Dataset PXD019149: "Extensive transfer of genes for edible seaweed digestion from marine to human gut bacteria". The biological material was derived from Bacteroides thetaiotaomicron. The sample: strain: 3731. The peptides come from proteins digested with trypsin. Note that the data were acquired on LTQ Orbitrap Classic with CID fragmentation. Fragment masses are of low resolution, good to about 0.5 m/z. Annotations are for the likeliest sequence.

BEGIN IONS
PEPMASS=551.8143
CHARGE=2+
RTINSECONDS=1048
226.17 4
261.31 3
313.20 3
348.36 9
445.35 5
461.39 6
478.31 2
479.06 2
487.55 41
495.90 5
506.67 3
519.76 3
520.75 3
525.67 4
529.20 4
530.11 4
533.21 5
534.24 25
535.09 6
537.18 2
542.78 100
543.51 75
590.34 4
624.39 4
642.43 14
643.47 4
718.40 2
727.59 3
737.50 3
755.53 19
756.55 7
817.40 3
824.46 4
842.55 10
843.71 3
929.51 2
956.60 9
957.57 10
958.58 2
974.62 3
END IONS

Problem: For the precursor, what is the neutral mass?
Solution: Result 1101.614 Da; calc: (m/z − 1.00728) × 2.

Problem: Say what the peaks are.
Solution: {"542.78": "prec-H2O^2", "487.55": "y9^2", "755.53": "b7", "642.43": "b6", "842.55": "b8", "956.60": "b9", "348.36": "y3", "756.55": "b7+i", "461.39": "y4", "824.46": "b8-H2O", "643.47": "b6+i", "624.39": "b6-H2O", "261.31": "y2", "843.71": "b8+i", "727.59": "a7", "737.50": "b7-H2O"}

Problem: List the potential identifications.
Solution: ERTGVVLSNK (99%)

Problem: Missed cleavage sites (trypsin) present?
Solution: After R2; 1 in total.